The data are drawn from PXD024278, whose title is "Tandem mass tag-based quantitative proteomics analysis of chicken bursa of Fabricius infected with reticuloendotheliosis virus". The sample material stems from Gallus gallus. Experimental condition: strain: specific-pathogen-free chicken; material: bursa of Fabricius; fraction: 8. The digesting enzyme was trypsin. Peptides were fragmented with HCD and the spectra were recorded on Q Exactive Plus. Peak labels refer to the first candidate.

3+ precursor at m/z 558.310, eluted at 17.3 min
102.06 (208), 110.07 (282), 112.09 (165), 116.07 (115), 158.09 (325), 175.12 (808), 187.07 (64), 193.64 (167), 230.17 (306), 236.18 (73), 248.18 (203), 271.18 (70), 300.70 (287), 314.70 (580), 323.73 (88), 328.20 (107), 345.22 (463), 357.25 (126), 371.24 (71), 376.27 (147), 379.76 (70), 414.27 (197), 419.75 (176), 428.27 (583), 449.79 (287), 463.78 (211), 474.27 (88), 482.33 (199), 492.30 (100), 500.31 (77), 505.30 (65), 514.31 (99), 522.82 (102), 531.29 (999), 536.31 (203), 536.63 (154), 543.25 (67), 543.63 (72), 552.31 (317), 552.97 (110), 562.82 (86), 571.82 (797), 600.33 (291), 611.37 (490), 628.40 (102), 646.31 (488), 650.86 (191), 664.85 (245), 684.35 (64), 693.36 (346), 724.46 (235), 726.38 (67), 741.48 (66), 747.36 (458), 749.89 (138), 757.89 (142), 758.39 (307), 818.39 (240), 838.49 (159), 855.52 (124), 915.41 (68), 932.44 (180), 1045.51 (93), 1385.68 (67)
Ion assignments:
y1 +R	175.12
y3 +GL	345.22
y4 +E	474.27
y5 +G	531.29
y6 +D	646.31
y7 +T	747.36
y8 +A	818.39
y9 +N	932.44
b1++ +(tmt)-R	193.64
b3 +IE	628.40
b3++	314.70
b4 +L	741.48
b4++	371.24
b5 +N	855.52
b5++	428.27
b6++ +A	463.78
b7++ +T	514.31
b8++ +D	571.82
b9++ +G	600.33
b10++ +E	664.85
b11++ +G	693.36
y1-NH3	158.09
y2-NH3	271.18
y3-NH3	328.20
y9-NH3	915.41
b2-NH3	482.33
b3-NH3	611.37
b4-NH3	724.46
b5-NH3	838.49
b5-NH3++	419.75
b7-H2O++	505.30
b8-H2O++	562.82
b11-H2O++	684.35
prec-H2O+++	552.31
GE internal	187.07
E immonium	102.06
R-NH3 immonium	112.09
intact tag	230.17
First choice: (tmt)-RIELNATDGEGLR [secure, 99%]
Formula: C67[13C]4H122N21[15N]O24
Calculated mass: 1671.9107 Da
Bonds covered: 11 of 12
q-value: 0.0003
From protein: Golgin A2 (GOLGA2, A0A8V1AJE2)
Location: 958-970
Protein's organism: Gallus gallus
Neutral mass: 1671.908 Da
Order taken from the database: I2-E3